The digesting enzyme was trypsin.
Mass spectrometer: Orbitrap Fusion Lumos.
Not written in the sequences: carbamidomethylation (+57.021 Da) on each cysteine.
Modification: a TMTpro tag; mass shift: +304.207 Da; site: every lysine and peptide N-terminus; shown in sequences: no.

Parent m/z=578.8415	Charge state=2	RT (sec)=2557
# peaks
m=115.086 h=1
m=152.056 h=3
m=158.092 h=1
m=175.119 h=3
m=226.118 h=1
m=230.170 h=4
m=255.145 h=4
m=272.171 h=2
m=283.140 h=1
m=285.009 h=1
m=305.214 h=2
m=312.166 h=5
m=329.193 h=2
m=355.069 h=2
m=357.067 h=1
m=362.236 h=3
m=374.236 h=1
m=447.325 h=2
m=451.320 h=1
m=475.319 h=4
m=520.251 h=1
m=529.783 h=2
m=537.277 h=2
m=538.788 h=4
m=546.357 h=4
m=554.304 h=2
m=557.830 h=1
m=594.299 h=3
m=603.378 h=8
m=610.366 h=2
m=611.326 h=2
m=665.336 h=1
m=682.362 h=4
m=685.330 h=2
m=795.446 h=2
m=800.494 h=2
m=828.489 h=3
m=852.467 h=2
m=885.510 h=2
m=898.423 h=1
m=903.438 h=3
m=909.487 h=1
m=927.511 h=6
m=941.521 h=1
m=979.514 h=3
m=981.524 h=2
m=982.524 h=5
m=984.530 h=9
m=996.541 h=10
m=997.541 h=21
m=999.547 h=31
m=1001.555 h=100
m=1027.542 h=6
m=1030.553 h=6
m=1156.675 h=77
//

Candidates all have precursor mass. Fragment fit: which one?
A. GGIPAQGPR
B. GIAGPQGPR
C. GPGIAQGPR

Candidate B, GIAGPQGPR.

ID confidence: very strong
Ion assignments: 158.09 [y1-NH3], 175.12 [y1], 255.15 [y2-NH3], 272.17 [y2], 305.21 [tag ion], 312.17 [y3-NH3], 329.19 [y3], 362.24 [b1], 447.33 [a2], 475.32 [b2], 537.28 [y5-NH3], 546.36 [b3], 554.30 [y5], 594.30 [y6-NH3], 603.38 [b4], 611.33 [y6], 665.34 [y7-NH3], 682.36 [y7], 795.45 [y8], 800.49 [a6], 828.49 [b6], 885.51 [b7], 1156.68 [p]